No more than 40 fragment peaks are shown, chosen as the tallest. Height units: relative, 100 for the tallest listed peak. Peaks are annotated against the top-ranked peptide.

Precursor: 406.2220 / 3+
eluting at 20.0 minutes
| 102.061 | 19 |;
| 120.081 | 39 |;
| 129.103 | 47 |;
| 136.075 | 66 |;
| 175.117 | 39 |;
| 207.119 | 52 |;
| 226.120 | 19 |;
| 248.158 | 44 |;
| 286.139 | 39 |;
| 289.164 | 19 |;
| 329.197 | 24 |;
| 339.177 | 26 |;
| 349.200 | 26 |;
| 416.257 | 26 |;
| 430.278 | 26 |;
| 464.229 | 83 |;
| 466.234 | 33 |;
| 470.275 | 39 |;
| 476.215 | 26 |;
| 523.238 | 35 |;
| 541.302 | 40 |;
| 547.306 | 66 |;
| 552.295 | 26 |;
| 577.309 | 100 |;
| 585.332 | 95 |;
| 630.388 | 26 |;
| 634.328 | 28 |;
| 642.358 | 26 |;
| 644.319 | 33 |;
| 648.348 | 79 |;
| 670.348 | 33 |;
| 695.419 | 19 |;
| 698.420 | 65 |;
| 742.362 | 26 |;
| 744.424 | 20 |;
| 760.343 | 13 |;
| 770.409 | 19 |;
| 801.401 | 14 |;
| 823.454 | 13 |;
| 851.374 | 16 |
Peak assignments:
| m/z | ion |
|---|---|
| 547.306 | y4 |
| 541.302 | b5 |
| 175.117 | y1 |
| 470.275 | b4 |
| 670.348 | b6 |
| 416.257 | y3 |
| 552.295 | y9^2+ |
| 642.358 | a6 |
| 801.401 | b7 |
Top candidate: LRAEAEMLQR
Confidence: almost certain
Calculated mass: 1215.6394 Da
Backbone bonds with an ion: 6 of 9
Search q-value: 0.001

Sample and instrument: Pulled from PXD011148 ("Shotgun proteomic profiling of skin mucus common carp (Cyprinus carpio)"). The biological material was derived from Cyprinus carpio. Conditions of this sample: material: skin mucus; treatment: Ichthyophthirius multifiliis exposure by cohabitation; time: 9 days post-exposure; group: exposed 9 days. Proteins were cut into peptides with trypsin. Acquisition was done on TripleTOF 5600.